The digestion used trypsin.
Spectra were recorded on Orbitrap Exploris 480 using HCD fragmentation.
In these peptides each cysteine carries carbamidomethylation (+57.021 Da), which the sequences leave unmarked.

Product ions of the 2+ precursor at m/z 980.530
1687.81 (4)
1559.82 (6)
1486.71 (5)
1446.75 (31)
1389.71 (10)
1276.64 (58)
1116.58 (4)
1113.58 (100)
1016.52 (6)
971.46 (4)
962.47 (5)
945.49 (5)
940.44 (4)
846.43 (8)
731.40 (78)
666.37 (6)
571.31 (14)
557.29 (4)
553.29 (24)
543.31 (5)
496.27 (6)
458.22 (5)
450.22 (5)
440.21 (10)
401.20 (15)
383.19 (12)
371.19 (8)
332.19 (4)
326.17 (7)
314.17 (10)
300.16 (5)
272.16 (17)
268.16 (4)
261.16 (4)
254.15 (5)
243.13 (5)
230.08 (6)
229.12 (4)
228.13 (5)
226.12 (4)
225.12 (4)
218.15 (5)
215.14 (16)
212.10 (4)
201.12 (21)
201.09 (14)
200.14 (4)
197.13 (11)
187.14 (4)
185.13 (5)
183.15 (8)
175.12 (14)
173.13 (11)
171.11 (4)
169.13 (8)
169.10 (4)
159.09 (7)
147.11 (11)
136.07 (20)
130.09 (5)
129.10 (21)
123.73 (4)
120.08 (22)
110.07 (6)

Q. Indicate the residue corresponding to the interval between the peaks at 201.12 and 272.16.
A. That is a gap of 71.04, so it matches alanine (A) (residue mass 71.04).

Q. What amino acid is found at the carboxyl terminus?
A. The residue is arginine (R).

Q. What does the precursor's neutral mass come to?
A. That works out to 1959.045 Da: (m/z − 1.00728) × 2.

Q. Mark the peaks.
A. 175.12 y1; 450.22 y4; 731.40 y7; 846.43 y8; 945.49 y9; 1016.52 y10; 1113.58 y11; 557.29 y11++; 1276.64 y12; 1389.71 y13; 1446.75 y14; 1559.82 y15; 201.12 b2; 272.16 b3; 401.20 b4; 571.31 b6; 254.15 b3-H2O; 383.19 b4-H2O; 496.27 b5-H2O; 553.29 b6-H2O; 666.37 b7-H2O; 173.13 a2; 543.31 a6; 169.10 internal PA; 171.11 internal LG; 185.13 internal IA; 201.09 internal AE; 215.14 internal EL-CO; 225.12 internal EL-H2O; 243.13 internal EL; 268.16 internal PAV; 314.17 internal IAE; 326.17 internal DPL; 371.19 internal AELG; 136.07 Imm-Y

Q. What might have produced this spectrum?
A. SIAELGIYPAVDPLASTSR
Confidence: 90%
Other possibilities: none

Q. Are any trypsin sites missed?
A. None.